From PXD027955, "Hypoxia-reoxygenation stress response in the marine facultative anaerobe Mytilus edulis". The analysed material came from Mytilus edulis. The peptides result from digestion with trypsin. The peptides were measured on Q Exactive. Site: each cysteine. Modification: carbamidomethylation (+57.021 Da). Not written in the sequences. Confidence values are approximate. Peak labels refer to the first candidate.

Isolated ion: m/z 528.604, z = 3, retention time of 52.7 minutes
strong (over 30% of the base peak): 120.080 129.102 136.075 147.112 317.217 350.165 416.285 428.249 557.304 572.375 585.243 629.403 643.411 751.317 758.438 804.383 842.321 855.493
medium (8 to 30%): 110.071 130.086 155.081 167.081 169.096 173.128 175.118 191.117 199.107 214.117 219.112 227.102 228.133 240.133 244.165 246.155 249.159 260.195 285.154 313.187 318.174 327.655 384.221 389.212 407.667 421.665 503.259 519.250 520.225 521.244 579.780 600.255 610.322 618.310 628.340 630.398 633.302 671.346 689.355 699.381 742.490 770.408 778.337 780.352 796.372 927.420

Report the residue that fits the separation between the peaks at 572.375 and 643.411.
The interval measures 71.036 and matches alanine (A), residue mass 71.037.

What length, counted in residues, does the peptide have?
The peptide has 16 residues.

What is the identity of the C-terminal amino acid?
Residue: lysine (K).

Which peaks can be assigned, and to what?
- y1 +K, 147.112
- y2 +L, 260.195
- y3 +G, 317.217
- y4 +V, 416.285
- y6 +GV, 572.375
- y7 +A, 643.411
- b6, 585.243
- b8 +PC, 842.321
- b8²⁺, 421.665
- y1-NH3, 130.086
- b3-CH4SO, 240.133
- b6-CH4SO, 521.244
- a2, 129.102
- internal-VAG, 228.133
- internal-GVVG, 313.187
- immonium H, 110.071

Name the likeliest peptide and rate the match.
VGM[Oxidation]HSGPCVAGVVGLK, probability 99%

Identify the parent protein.
Guanylate cyclase (MEDL_20073, A0A8S3RGD5), residues 1533 to 1548.

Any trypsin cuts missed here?
None present.